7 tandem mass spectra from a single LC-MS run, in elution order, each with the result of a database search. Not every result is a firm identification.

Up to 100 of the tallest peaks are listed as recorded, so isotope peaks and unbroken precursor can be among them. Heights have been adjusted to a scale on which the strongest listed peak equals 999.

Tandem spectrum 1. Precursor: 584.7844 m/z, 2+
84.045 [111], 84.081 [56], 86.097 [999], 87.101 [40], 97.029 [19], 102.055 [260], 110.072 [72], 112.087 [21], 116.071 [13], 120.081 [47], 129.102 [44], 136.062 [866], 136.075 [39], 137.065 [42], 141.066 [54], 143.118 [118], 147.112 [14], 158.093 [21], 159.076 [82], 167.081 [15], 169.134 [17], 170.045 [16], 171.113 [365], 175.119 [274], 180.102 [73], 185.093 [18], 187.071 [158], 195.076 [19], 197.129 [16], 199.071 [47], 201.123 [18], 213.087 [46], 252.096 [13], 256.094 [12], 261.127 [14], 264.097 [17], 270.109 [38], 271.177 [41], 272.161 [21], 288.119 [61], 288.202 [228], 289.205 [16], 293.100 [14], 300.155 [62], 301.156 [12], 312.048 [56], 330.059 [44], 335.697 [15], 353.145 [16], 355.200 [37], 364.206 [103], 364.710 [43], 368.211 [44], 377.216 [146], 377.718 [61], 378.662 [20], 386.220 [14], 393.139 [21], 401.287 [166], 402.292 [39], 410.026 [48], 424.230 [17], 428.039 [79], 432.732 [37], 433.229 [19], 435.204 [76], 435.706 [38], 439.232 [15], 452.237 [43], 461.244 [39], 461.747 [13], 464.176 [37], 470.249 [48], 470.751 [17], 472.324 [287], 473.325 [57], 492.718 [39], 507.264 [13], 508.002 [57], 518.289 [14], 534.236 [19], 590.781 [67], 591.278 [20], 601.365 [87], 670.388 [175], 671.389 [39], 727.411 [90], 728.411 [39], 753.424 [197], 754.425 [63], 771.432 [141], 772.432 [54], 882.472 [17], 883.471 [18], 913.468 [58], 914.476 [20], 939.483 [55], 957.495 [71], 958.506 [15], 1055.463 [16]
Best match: LGETS[Phospho]EAILR
Certainty: firm, 98%
Runners-up: none
Chemical formula: C46H82N13O20P
Backbone bonds with an ion: 7 of 9
Neutral mass: 1167.554 Da
Assignments: 84.05 (immonium E-H2O), 86.10 (immonium L/I), 87.10 (immonium L/I 13C), 102.06 (immonium E), 112.09 (immonium R-NH3), 143.12 (a2), 158.09 (y1-NH3), 159.08 (int GE-CO), 171.11 (b2), 175.12 (y1), 187.07 (int GE), 270.11 (int GET-H2O), 271.18 (y2-NH3), 272.16 (a3), 288.12 (int GET), 288.20 (y2), 289.21 (y2 13C), 300.16 (b3), 301.16 (b3 13C), 335.70 (y6-H3PO4++), 386.22 (y7-H3PO4++), 401.29 (y3), 402.29 (y3 13C), 472.32 (y4), 473.33 (y4 13C), 601.37 (y5), 670.39 (y6-H3PO4), 671.39 (y6-H3PO4 13C), 771.43 (y7-H3PO4), 772.43 (y7-H3PO4 13C), 957.50 (y9-H3PO4), 958.51 (y9-H3PO4 13C)

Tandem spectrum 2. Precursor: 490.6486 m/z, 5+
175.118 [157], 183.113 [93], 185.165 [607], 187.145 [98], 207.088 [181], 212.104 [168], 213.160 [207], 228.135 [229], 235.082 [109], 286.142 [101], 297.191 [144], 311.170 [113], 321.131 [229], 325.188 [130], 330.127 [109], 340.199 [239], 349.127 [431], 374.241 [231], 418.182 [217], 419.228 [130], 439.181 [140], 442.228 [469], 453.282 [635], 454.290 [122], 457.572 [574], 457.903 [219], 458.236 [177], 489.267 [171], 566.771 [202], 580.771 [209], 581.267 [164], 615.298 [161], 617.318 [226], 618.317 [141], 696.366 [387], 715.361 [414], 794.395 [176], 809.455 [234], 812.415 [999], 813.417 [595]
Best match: KGGPLADGIVITPS[Phospho]HNPPEDGGIK
Certainty: fair, 80%
Runners-up: KGGPLADGIVIT[Phospho]PSHNPPEDGGIK (speculative, 5%)
Neutral mass: 2448.207 Da
Assignments (best match): 185.17 (int IV-CO), 212.10 (int NP), 213.16 (int IV), 228.14 (int GGI), 286.14 (int DGI), 311.17 (b7-H2O++), 325.19 (int GGPL), 340.20 (b4), 374.24 (y4), 439.18 (int PPED), 453.28 (b5), 566.77 (y11-H3PO4++), 615.30 (y12-H3PO4++), 696.37 (b8), 715.36 (y7), 794.40 (y8-H2O), 809.46 (b9), 812.42 (y8), 813.42 (y8 13C)

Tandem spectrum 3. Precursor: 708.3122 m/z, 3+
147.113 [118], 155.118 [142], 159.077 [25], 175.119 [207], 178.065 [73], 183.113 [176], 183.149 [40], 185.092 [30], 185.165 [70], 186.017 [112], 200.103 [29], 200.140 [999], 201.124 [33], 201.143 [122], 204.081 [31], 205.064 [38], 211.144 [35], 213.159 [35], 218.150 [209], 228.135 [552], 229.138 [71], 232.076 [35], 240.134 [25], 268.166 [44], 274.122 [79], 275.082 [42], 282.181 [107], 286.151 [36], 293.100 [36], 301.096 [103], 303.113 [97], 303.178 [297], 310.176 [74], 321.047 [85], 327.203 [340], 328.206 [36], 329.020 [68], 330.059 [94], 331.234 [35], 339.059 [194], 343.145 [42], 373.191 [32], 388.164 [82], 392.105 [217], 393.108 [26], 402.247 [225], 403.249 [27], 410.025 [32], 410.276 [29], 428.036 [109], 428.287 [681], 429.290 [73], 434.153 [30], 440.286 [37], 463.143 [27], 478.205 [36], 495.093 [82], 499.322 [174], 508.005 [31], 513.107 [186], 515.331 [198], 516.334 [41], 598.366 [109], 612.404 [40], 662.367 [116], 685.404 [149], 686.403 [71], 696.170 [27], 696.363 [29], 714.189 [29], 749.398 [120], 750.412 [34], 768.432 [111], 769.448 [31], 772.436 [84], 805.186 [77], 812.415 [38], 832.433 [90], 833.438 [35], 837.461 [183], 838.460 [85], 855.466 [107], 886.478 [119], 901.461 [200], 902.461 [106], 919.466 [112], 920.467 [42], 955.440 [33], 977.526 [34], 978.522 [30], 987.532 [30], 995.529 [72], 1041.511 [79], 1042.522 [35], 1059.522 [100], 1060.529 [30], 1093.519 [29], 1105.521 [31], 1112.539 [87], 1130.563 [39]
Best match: NIVLC[Carbamidomethyl]C[Carbamidomethyl]AAGM[Oxidation]ST[Phospho]SM[Oxidation]LVQR
Certainty: fair, 70%
Runners-up: NIVLC[Carbamidomethyl]C[Carbamidomethyl]AAGM[Oxidation]S[Phospho]TSM[Oxidation]LVQR (speculative, 25%)
Neutral mass: 2121.915 Da
Assignments (best match): 175.12 (y1), 200.10 (int AAG), 200.14 (a2), 201.14 (a2 13C), 228.14 (b2), 229.14 (b2 13C), 286.15 (y2-NH3), 303.11 (int C[Carbamidomethyl]AA), 303.18 (y2), 310.18 (b3-NH3), 327.20 (b3), 328.21 (b3 13C), 373.19 (int VLC[Carbamidomethyl]), 392.11 (int C[Carbamidomethyl]C[Carbamidomethyl]A), 393.11 (int C[Carbamidomethyl]C[Carbamidomethyl]A 13C), 402.25 (y3), 403.25 (y3 13C), 434.15 (int LC[Carbamidomethyl]C[Carbamidomethyl]), 440.29 (b4), 463.14 (int C[Carbamidomethyl]C[Carbamidomethyl]AA), 515.33 (y4), 516.33 (y4 13C), 598.37 (y5-CH4SO), 662.37 (y5), 685.40 (y6-CH4SO), 686.40 (y6-CH4SO 13C), 749.40 (y6), 832.43 (y7-H3PO4), 833.44 (y7-H3PO4 13C), 919.47 (y8-H3PO4), 920.47 (y8-H3PO4 13C)

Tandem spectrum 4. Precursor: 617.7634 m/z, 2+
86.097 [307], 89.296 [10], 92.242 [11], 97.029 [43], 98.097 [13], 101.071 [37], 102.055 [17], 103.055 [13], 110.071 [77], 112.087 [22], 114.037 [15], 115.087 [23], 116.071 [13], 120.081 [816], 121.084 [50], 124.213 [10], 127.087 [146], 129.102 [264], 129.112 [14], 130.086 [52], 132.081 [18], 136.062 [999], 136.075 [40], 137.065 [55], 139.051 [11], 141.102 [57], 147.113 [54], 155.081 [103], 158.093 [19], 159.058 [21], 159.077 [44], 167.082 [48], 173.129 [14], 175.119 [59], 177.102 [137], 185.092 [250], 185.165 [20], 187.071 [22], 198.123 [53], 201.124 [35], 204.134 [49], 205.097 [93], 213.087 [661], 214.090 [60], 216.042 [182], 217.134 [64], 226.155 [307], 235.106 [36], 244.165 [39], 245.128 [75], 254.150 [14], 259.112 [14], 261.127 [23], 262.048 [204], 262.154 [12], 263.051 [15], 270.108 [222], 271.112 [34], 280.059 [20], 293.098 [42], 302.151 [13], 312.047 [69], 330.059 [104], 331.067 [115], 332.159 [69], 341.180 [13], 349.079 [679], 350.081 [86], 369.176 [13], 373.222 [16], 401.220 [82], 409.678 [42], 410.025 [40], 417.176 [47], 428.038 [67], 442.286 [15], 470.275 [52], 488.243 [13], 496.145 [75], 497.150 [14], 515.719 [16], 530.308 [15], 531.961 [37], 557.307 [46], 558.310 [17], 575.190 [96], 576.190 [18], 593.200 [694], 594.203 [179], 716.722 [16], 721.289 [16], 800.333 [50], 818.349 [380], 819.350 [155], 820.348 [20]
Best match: FGPDPKPFSY[Phospho]
Certainty: firm, 99%
Runners-up: none
Chemical formula: C57H76N11O18P
Backbone bonds with an ion: 8 of 9
Neutral mass: 1233.512 Da
Assignments: 120.08 (immonium F), 121.08 (immonium F 13C), 136.08 (immonium Y), 177.10 (a2), 205.10 (b2), 216.04 (immonium Y(ph)), 262.05 (y1), 263.05 (y1 13C), 270.11 (int GPD), 271.11 (int GPD 13C), 302.15 (b3), 331.07 (y2-H2O), 332.16 (int PFS), 341.18 (int DPK), 349.08 (y2), 350.08 (y2 13C), 373.22 (int KPF), 409.68 (y6++), 417.18 (b4), 470.28 (int PKPF), 496.15 (y3), 497.15 (y3 13C), 515.72 (y8++), 557.31 (int PKPFS), 558.31 (int PKPFS 13C), 575.19 (y4-H2O), 576.19 (y4-H2O 13C), 593.20 (y4), 594.20 (y4 13C), 721.29 (y5), 800.33 (y6-H2O), 818.35 (y6), 819.35 (y6 13C), 820.35 (y6 13C2)

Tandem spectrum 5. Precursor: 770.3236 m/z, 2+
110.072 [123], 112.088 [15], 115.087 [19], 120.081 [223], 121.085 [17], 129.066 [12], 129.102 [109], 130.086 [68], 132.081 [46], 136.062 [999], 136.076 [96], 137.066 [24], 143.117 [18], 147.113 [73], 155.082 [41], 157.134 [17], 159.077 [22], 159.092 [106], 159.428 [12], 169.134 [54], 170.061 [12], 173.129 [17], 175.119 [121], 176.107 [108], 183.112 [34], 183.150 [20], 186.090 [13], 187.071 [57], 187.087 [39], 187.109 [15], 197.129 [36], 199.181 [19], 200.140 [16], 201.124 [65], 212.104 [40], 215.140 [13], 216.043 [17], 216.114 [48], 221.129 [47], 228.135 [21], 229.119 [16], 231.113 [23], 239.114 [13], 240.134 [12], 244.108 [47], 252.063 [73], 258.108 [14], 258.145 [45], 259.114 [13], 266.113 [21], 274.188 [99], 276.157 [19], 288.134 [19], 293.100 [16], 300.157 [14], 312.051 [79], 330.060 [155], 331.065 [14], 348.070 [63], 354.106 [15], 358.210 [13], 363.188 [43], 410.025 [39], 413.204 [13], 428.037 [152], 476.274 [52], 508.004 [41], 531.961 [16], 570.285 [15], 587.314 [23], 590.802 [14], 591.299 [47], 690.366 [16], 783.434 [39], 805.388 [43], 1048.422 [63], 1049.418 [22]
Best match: FTGWY[Phospho]DVDLSEK
Certainty: good, 95%
Runners-up: none
Chemical formula: C68H95N14O25P
Backbone bonds with an ion: 8 of 11
Neutral mass: 1538.633 Da
Assignments: 120.08 (immonium F), 121.09 (immonium F 13C), 129.10 (y1-H2O), 130.09 (y1-NH3), 136.08 (immonium Y), 147.11 (y1), 159.09 (immonium W), 216.04 (immonium Y(ph)), 221.13 (a2), 231.11 (b2-H2O), 258.15 (y2-H2O), 276.16 (y2), 288.13 (b3-H2O), 363.19 (y3), 476.27 (y4), 591.30 (y5), 690.37 (y6), 805.39 (y7), 1048.42 (y8), 1049.42 (y8 13C)

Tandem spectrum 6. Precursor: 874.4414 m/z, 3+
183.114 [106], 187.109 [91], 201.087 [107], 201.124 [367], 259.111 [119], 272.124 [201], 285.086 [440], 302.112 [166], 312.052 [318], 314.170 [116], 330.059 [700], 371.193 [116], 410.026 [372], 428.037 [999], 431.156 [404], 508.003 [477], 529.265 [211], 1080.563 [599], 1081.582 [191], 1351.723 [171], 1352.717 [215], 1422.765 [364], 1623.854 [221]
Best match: WDEVGVDVVAEATGIFLTDETARK
Certainty: tentative, 60%
Runners-up: none
Neutral mass: 2620.302 Da
Assignments: 272.12 (int GVD), 302.11 (b2), 314.17 (int VDV), 371.19 (int VGVD), 431.16 (b3), 1080.56 (y9), 1351.72 (y12), 1352.72 (y12 13C), 1422.77 (y13)

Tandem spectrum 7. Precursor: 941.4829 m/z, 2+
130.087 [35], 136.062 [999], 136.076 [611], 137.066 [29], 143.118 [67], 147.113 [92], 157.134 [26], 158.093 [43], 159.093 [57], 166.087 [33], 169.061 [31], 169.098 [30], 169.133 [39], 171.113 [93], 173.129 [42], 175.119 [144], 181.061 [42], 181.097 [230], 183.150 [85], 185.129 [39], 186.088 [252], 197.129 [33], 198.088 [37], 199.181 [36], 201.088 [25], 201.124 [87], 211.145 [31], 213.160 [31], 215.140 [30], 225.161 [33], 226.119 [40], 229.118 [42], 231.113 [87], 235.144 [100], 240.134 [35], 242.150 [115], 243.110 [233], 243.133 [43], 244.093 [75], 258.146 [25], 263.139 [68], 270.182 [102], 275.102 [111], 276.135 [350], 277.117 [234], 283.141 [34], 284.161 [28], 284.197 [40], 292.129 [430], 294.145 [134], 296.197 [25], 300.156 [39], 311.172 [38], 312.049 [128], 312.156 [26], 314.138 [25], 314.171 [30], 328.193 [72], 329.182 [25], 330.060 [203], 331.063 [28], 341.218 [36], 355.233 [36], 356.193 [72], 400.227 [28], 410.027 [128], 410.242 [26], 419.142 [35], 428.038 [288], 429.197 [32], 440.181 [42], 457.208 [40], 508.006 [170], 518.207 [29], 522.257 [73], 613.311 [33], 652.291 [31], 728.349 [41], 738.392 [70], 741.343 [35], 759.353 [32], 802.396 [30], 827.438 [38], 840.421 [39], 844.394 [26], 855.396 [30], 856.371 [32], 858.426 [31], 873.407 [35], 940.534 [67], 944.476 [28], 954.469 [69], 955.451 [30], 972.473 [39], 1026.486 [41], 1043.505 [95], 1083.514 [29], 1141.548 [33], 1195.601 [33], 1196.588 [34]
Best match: NAGISTDDVVALGLVYQF
Certainty: firm, 99%
Runners-up: none
Chemical formula: C85H132N20O28
Backbone bonds with an ion: 9 of 17
Neutral mass: 1880.951 Da
Assignments: 136.08 (immonium Y), 158.09 (a2), 166.09 (y1), 169.06 (b2-NH3), 186.09 (b2), 240.13 (int GIS-H2O), 242.15 (int AGI), 243.11 (b3), 258.15 (int GIS), 270.18 (int VVA), 276.14 (y2-H2O), 277.12 (y2-NH3), 284.20 (int VAL), 294.15 (y2), 314.17 (int DVV), 329.18 (int AGIS), 341.22 (int VALG), 355.23 (int ALGL), 356.19 (b4), 419.14 (int STDD), 429.20 (int DDVV), 440.18 (y3-NH3), 457.21 (y3), 855.40 (b9-H2O), 856.37 (b9-NH3), 873.41 (b9), 944.48 (a10), 955.45 (b10-NH3), 972.47 (b10), 1026.49 (b11-NH3), 1043.51 (b11), 1195.60 (b13-H2O), 1196.59 (b13-NH3)

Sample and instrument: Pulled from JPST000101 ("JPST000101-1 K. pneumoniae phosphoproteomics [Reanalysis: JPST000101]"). This one is from Klebsiella pneumoniae. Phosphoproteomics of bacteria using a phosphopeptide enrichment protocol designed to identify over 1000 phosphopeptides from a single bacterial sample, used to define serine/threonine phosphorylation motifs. Sample details: extract: phosphopeptide enrichment. Digestion enzyme: trypsin. Measured on TripleTOF 5600.